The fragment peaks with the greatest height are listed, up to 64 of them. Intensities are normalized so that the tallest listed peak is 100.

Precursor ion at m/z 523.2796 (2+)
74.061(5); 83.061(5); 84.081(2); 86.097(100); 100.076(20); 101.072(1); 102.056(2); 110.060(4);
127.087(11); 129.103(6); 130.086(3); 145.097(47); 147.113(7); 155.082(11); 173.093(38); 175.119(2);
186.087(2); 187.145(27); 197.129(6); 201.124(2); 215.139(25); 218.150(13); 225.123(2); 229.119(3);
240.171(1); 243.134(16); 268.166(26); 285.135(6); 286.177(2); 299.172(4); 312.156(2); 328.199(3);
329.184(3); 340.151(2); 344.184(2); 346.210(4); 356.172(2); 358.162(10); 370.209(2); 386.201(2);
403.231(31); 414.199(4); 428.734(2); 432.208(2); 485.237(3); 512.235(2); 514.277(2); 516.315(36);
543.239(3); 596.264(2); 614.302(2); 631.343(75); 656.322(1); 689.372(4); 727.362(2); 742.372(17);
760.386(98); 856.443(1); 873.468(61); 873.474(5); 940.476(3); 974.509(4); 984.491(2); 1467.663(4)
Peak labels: 147.113 = y1; 218.150 = y2; 346.210 = y3; 403.231 = y4; 516.315 = y5; 631.343 = y6; 760.386 = y7; 873.468 = y8; 974.509 = y9; 173.093 = b2; 286.177 = b3; 129.103 = y1-H2O; 130.086 = y1-NH3; 201.124 = y2-NH3; 328.199 = y3-H2O; 329.184 = y3-NH3; 386.201 = y4-NH3; 742.372 = y7-H2O; 856.443 = y8-NH3; 155.082 = b2-H2O; 268.166 = b3-H2O; 512.235 = b5-H2O; 145.097 = a2; 514.277 = precursor-H2O 2+; 186.087 = int GQ; 187.145 = int TL-CO; 197.129 = int TL-H2O; 215.139 = int TL; 225.123 = int LE-H2O; 229.119 = int DL; 243.134 = int LE; 299.172 = int LGQ; 340.151 = int LED-H2O; 344.184 = int TLE; 358.162 = int LED; 370.209 = int LGQA; 414.199 = int DLGQ; 74.061 = immonium T; 84.081 = immonium K-NH3; 86.097 = immonium L/I; 101.072 = immonium Q; 102.056 = immonium E
Rank 1: ATLEDLGQAK
ID confidence: confident
Modifications: none; Chemical formula: C44H76N12O17; Monoisotopic mass: 1044.5451 Da; Explained intensity: 89%; Measured neutral mass: 1044.545 Da; Order taken from the database: none

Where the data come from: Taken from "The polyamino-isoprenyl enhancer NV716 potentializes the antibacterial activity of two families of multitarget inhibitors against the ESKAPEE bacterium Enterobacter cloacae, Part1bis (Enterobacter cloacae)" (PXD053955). Taxon: Enterobacter cloacae. Sample details: strain: ATCC 23355; material: cell lysate; extract: streptavidin enrichment of click-labelled proteins. For digestion, trypsin was used. The mass spectrometer was Q Exactive Plus. Peaks come from MaxQuant's processed lists, in which most multiply charged fragments are given as 1+.